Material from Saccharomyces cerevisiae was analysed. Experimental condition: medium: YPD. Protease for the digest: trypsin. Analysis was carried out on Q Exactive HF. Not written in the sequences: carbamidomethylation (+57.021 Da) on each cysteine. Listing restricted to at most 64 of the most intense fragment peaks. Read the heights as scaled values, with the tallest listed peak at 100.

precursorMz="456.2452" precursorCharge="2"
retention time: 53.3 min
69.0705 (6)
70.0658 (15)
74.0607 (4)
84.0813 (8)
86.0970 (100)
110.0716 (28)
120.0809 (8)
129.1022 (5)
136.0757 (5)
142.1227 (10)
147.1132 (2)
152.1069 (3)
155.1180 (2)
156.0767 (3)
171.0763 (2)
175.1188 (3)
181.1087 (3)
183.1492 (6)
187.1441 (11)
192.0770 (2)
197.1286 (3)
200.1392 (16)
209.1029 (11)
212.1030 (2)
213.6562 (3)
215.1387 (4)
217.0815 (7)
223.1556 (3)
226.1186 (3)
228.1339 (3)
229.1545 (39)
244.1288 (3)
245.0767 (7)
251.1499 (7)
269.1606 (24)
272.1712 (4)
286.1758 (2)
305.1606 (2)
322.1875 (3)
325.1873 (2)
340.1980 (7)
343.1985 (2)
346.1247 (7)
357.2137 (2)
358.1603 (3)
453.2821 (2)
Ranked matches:
  ITDEIAHL (more likely than not, 65%)
  something else (less likely, 35%)
Neutral mass: 910.476 Da
Identified fragments: 74.0607 imm. T | 86.0970 imm. L/I | 110.0716 imm. H | 181.1087 internal AH-CO | 187.1441 a_2 | 197.1286 b_2-H2O | 209.1029 internal AH | 215.1387 b_2 | 217.0815 internal TD | 245.0767 internal DE | 251.1499 y_2-H2O | 269.1606 y_2 | 322.1875 y_3-H2O | 340.1980 y_3 | 346.1247 internal TDE | 358.1603 internal DEI | 453.2821 y_4